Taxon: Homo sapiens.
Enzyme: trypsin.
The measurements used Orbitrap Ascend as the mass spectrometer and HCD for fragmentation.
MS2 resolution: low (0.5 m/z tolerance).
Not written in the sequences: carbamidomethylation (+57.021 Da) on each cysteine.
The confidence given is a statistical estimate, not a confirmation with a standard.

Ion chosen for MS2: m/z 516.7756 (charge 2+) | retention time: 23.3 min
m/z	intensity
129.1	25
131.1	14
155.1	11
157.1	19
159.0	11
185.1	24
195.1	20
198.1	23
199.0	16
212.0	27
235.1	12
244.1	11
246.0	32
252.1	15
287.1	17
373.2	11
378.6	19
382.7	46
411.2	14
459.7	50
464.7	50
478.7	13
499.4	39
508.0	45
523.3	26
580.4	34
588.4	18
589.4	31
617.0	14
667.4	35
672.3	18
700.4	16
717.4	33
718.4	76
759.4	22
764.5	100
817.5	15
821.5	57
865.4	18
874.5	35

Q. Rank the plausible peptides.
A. NPGPSGPQLR[Label:13C(6)15N(4)]
Confidence in the match: high, 99%

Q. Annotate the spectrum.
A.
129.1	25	unassigned
131.1	14	unassigned
155.1	11	unassigned
157.1	19	unassigned
159.0	11	unassigned
185.1	24	y1
195.1	20	b2-NH3
198.1	23	unassigned
199.0	16	unassigned
212.0	27	b2
235.1	12	unassigned
244.1	11	unassigned
246.0	32	unassigned
252.1	15	b3-NH3
287.1	17	unassigned
373.2	11	unassigned
378.6	19	unassigned
382.7	46	y7^2
411.2	14	y8^2
459.7	50	y9^2
464.7	50	unassigned
478.7	13	unassigned
499.4	39	unassigned
508.0	45	precursor-H2O^2
523.3	26	y4
580.4	34	y5
588.4	18	unassigned
589.4	31	b7-H2O
617.0	14	unassigned
667.4	35	y6
672.3	18	unassigned
700.4	16	unassigned
717.4	33	b8-H2O
718.4	76	unassigned
759.4	22	unassigned
764.5	100	y7
817.5	15	unassigned
821.5	57	y8
865.4	18	unassigned
874.5	35	unassigned

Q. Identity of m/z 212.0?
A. Ion b2 is the peak at m/z 212.0: the first 2 residues (NP), charge 1+.

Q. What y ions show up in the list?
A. y1, y4, y5, y6, y7, y8 and y9.